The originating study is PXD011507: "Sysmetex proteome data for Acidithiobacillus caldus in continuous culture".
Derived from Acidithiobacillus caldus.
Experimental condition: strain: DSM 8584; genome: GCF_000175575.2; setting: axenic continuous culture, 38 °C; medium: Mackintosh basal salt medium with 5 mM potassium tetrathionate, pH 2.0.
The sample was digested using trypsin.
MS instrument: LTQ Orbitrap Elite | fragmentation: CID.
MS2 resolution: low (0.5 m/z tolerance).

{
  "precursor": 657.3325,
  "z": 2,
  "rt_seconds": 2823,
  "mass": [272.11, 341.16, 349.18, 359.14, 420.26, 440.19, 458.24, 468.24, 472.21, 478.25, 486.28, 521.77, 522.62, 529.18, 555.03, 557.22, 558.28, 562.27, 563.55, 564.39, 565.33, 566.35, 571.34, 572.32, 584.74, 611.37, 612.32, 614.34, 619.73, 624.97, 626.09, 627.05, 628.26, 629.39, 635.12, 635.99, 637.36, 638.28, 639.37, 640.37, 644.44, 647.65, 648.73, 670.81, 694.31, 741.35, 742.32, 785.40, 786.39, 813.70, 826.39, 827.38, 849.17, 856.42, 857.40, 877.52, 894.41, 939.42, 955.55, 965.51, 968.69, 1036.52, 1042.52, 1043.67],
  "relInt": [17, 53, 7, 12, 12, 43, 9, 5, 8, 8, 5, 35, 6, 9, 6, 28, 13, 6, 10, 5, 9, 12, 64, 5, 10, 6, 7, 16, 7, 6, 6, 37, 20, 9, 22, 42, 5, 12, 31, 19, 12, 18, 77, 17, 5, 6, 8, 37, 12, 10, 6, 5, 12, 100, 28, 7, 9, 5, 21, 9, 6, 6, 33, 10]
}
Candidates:
* [+43.0058]-EVSVADIHAAMK (more likely than not)
Neutral mass: 1312.650 Da
Peak assignments: y3 = 349.18, y4 = 420.26, y5 = 557.22, y7 = 785.40, y8 = 856.42, y9 = 955.55, y9^2 = 478.25, y10 = 1042.52, y10^2 = 521.77, y11^2 = 571.34, b2 = 272.11, b3 = 359.14, b4 = 458.24, b5 = 529.18, b8 = 894.41, b9 = 965.51, b10 = 1036.52, y11-H2O^2 = 562.27, b3-H2O = 341.16, b4-H2O = 440.19, precursor-H2O^2 = 648.73, y5 isotope = 558.28, y7 isotope = 786.39, y8 isotope = 857.40, y10 isotope = 1043.67